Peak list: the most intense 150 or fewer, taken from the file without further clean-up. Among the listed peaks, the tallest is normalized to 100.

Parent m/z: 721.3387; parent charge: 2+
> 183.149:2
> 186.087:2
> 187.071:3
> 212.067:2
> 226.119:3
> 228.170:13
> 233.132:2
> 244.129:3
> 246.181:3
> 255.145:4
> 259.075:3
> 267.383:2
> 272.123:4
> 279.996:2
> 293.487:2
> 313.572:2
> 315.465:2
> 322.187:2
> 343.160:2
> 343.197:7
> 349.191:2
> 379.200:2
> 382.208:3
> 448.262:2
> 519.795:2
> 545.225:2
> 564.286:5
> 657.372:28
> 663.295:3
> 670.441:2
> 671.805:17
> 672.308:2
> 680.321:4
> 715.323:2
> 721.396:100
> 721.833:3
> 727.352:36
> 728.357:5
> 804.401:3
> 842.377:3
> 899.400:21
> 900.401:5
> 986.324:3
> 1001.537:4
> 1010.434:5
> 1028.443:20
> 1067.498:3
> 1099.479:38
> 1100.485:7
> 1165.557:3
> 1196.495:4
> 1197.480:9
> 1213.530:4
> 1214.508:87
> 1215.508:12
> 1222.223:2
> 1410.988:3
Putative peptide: VKN(deam)AEGDYGFNAR
Estimated confidence: 99%
Could also be: none close
Elemental formula: C62H92N18O22
Explained intensity: 59%
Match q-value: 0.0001
Organism: Chlorobaculum tepidum
Neutral mass: 1440.663 Da
Residues the ladder does not order: G9-R13
Peak identities: 564.286: y5 | 727.352: y6 | 842.377: y7 | 899.400: y8 | 1028.443: y9 | 1099.479: y10 | 1214.508: y11 | 671.805: y12^2+ | 228.170: b2 | 343.197: b3 | 715.323: b7 | 1010.434: y9-H2O | 1196.495: y11-H2O | 1197.480: y11-NH3 | 663.295: y12-NH3^2+ | 186.087: int NA | 187.071: int N(deam)A | 244.129: int KN(deam) | 672.308: y12^2+ isotope | 728.357: y6 isotope | 900.401: y8 isotope | 1100.485: y10 isotope | 1215.508: y11 isotope

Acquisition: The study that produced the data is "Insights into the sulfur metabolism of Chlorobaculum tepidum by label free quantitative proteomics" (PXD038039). The biological source of the sample is Chlorobaculum tepidum TLS. Sample conditions: material: whole cell lysate; time: 40 hours post incubation. Digestion enzyme: trypsin. Frag. method: HCD.